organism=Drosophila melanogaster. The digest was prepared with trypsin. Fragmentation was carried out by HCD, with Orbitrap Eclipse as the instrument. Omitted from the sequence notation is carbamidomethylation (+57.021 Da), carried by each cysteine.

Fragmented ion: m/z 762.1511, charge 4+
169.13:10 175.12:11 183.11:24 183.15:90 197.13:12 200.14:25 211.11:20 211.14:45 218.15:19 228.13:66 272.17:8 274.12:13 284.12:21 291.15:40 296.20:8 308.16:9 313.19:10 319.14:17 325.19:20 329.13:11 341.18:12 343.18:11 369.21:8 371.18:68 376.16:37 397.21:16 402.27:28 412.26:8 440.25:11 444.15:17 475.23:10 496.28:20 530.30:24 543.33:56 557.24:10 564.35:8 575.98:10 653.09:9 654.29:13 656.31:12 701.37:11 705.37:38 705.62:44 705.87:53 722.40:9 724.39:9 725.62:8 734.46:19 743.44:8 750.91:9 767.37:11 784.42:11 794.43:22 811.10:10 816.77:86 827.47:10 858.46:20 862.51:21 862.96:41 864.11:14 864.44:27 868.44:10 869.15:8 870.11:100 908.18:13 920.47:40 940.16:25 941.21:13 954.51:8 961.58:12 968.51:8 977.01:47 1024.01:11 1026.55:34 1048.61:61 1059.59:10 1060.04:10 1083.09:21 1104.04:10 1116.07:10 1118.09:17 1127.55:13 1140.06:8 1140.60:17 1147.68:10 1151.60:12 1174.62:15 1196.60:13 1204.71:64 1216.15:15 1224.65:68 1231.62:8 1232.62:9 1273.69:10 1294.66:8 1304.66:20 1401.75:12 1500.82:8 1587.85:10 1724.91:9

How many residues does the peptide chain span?
28 amino acid residues.

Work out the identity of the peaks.
y24^3 (870.11); int. PI-28 (183.15); y23^3 (816.77); y23^2 (1224.65); int. PIC (371.18); b2 (228.13); y26^4 2nd isotope (705.87); y18^2 (977.01); int. PI (211.14); y26^4 isotope (705.62); y16^2 (862.96); y17^2 (920.47); y26^4 (705.37); y19^2 (1026.55); y4 (402.27); a2 (200.14); y26^3 (940.16); y10^2 (530.30); y15^2 (794.43); int. PAD (284.12); y20^2 (1083.09); b2-17 (211.11); int. PADLV (496.28); b3 (325.19); y24^2 (1304.66); y2 (218.15); y21^2 (1140.60); int. CPAD (444.15); int. PADL (397.21); y11 (1174.62); y23-17^2 (1216.15); int. IC (274.12); int. PICPAD (654.29); y13 (1401.75); int. CPA (329.13); y13^2 (701.37); y22^3 (784.42); y12 (1273.69); y10 (1059.59); y15 (1587.85); y16 (1724.91); y14^2 (750.91); b3-17 (308.16); y20^3 (722.40); y14 (1500.82); y18-17^2 (968.51)

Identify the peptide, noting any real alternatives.
1) INPICPADLVIDHSVQVDFARAPDALAK [0.99]